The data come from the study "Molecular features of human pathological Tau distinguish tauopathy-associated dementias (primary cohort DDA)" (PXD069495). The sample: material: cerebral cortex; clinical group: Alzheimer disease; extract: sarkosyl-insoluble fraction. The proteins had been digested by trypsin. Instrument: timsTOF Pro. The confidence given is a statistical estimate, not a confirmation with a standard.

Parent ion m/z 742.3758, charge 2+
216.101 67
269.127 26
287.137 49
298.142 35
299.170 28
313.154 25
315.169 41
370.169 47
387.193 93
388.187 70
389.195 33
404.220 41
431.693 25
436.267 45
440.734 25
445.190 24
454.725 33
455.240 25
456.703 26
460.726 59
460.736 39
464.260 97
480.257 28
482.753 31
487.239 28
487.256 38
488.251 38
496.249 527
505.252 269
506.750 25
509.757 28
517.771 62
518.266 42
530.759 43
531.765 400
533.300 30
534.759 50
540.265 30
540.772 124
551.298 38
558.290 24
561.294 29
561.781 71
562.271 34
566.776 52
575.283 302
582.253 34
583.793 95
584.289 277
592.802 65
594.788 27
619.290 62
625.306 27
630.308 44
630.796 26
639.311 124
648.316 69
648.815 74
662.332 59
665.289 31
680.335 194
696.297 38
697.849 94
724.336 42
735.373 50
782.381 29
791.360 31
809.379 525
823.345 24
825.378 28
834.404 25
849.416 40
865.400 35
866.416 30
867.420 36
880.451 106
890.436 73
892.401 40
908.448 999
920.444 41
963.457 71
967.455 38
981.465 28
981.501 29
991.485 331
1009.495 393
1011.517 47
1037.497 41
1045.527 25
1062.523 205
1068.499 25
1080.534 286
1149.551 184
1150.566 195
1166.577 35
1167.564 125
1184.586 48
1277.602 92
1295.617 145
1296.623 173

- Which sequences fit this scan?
    AALAHSEEVTASQVA (99%)

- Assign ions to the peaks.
  ASQ-18 internal: 269.13
ASQ internal: 287.14
y_3-18: 299.17
SQV internal: 315.17
y_4-17: 387.19
y_4: 404.22
a_5: 436.27
SEEV internal: 445.19
b_9^2: 454.73
b_5: 464.26
b_10-18^2: 496.25
b_10^2: 505.25
b_11-18^2: 531.77
b_11^2: 540.77
b_6: 551.30
y_6-18: 558.29
b_12-18^2: 575.28
b_12^2: 584.29
b_13-18^2: 639.31
b_13^2: 648.32
b_13^2+i: 648.82
b_7-18: 662.33
b_7: 680.34
b_14^2: 697.85
b_8-18: 791.36
b_8: 809.38
a_9: 880.45
b_9-18: 890.44
b_9: 908.45
a_10: 981.50
b_10-18: 991.49
b_10: 1009.50
b_11-18: 1062.52
b_11: 1080.53
b_12-18: 1149.55
b_12: 1167.56
b_13-18: 1277.60
b_13: 1295.62
b_13+i: 1296.62

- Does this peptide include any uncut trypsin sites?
  There are none.

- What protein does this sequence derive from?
  Plectin (PLEC, Q15149), residues 2744 to 2758.

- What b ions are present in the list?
  b5, b6, b7, b8, b9, b10, b11, b12, b13 and b14.